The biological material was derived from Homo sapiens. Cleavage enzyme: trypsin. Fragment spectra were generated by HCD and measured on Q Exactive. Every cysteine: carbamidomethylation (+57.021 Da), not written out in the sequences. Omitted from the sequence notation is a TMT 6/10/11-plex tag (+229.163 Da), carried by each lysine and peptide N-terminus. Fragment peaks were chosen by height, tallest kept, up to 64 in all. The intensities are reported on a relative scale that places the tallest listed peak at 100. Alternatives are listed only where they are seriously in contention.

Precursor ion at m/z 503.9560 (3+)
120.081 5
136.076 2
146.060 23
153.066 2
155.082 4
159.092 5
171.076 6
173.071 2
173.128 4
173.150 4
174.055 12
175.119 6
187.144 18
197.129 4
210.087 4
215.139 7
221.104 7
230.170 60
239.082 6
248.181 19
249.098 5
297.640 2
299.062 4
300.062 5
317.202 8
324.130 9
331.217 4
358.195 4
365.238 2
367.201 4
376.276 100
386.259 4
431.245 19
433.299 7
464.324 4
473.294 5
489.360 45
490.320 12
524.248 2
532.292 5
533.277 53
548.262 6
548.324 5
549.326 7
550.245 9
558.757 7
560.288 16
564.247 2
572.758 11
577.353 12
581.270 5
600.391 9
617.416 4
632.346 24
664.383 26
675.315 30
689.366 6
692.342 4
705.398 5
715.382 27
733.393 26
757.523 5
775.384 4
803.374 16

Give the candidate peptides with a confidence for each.
TSDVTISSNK, firm, 99%

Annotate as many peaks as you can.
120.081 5 ?
136.076 2 ?
146.060 23 ?
153.066 2 ?
155.082 4 ?
159.092 5 ?
171.076 6 ?
173.071 2 ?
173.128 4 ?
173.150 4 ?
174.055 12 ?
175.119 6 ?
187.144 18 ?
197.129 4 ?
210.087 4 ?
215.139 7 ?
221.104 7 ?
230.170 60 intact tag
239.082 6 ?
248.181 19 ?
249.098 5 ?
297.640 2 ?
299.062 4 ?
300.062 5 ?
317.202 8 ?
324.130 9 ?
331.217 4 b1
358.195 4 ?
365.238 2 ?
367.201 4 ?
376.276 100 y1
386.259 4 ?
431.245 19 y6-NH3(2+)
433.299 7 ?
464.324 4 ?
473.294 5 y2-NH3
489.360 45 ?
490.320 12 y2
524.248 2 ?
532.292 5 ?
533.277 53 b3
548.262 6 ?
548.324 5 ?
549.326 7 ?
550.245 9 ?
558.757 7 ?
560.288 16 ?
564.247 2 ?
572.758 11 ?
577.353 12 y3
581.270 5 ?
600.391 9 ?
617.416 4 ?
632.346 24 b4
664.383 26 y4
675.315 30 ?
689.366 6 ?
692.342 4 ?
705.398 5 a5
715.382 27 b5-H2O
733.393 26 b5
757.523 5 ?
775.384 4 ?
803.374 16 ?

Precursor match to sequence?
Theoretical m/z = 503.9557, thus error = +0.7 ppm.

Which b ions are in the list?
b1, b3, b4 and b5.

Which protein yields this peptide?
Nuclear receptor corepressor 1 (NCOR1, O75376), residues 1502 to 1511.